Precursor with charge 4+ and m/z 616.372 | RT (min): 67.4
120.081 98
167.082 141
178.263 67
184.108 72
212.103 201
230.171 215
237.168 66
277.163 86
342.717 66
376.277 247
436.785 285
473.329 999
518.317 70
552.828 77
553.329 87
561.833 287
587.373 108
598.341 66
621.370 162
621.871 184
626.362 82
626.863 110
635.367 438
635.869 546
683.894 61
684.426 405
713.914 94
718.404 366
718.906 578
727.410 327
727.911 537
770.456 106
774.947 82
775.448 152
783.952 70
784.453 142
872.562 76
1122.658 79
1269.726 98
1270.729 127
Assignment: (tmt)-K(tmt)GIDYSFPSLVLPNPK(tmt) (confidence 99%)
Modifications: a TMT 6/10/11-plex tag on the N-terminus, a TMT 6/10/11-plex tag on K1 and a TMT 6/10/11-plex tag on K16
Share of listed intensity explained: 87%
Bonds covered: 11 of 15
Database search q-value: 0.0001
Precursor neutral mass: 2461.459 Da
Peak assignments: 473.33 (y2), 718.91 (b9-H2O²⁺ 13C), 635.87 (b7²⁺ 13C), 727.91 (b9²⁺ 13C), 635.37 (b7²⁺), 684.43 (y4), 718.40 (b9-H2O²⁺), 727.41 (b9²⁺), 561.83 (b6²⁺), 436.79 (b4²⁺), 376.28 (y1), 230.17 (whole tag), 212.10 (internal-PN), 775.45 (b10-H2O²⁺ 13C), 1270.73 (b7 13C), 626.86 (b7-H2O²⁺ 13C), 587.37 (y3), 120.08 (Imm-F), 1269.73 (b7), 553.33 (b6-H2O²⁺ 13C), 626.36 (b7-H2O²⁺), 774.95 (b10-H2O²⁺), 1122.66 (b6), 552.83 (b6-H2O²⁺), 872.56 (b4), 184.11 (internal-PN-CO), 783.95 (b10²⁺), 518.32 (b5²⁺), 342.72 (y4²⁺), 237.17 (y2²⁺), 683.89 (b8²⁺)

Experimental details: The sample was prepared from Cricetulus griseus. Sample details: tmt channels: CHO-K1-IgG cells, CHL-YN-IgG cells, lung tissue (triplicates); fraction: 24. Enzyme: trypsin. Instrument: Orbitrap Fusion Lumos, HCD.